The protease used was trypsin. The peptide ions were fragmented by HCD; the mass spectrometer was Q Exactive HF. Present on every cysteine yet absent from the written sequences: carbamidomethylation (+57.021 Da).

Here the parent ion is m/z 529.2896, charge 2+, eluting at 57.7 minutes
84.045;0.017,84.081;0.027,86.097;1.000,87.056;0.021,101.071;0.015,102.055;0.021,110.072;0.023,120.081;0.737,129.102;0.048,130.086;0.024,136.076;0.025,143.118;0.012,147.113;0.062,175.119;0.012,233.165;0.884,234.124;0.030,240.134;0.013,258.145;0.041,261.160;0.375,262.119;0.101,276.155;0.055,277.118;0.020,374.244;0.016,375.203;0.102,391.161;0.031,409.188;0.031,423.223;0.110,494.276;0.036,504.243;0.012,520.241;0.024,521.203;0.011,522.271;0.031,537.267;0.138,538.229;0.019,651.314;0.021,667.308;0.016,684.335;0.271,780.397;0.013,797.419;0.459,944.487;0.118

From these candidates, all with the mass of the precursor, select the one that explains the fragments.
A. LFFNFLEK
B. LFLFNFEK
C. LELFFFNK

B
Ion types: b and y; matched: 6 for A, 9 for B and 4 for C.

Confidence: 99%
What each peak is:
147.113	y1 +K
276.155	y2 +E
423.223	y3 +F
537.267	y4 +N
684.335	y5 +F
797.419	y6 +L
944.487	y7 +F
261.160	b2 +LF
374.244	b3 +L
129.102	y1-H2O
130.086	y1-NH3
258.145	y2-H2O
520.241	y4-NH3
667.308	y5-NH3
780.397	y6-NH3
233.165	a2
234.124	int FN-CO
262.119	int FN
277.118	int FE
375.203	int LFN
391.161	int NFE
409.188	int FNF
522.271	int FLFN
538.229	int FNFE
84.045	immonium E-H2O
84.081	immonium K-NH3
86.097	immonium L/I
87.056	immonium N
102.055	immonium E
120.081	immonium F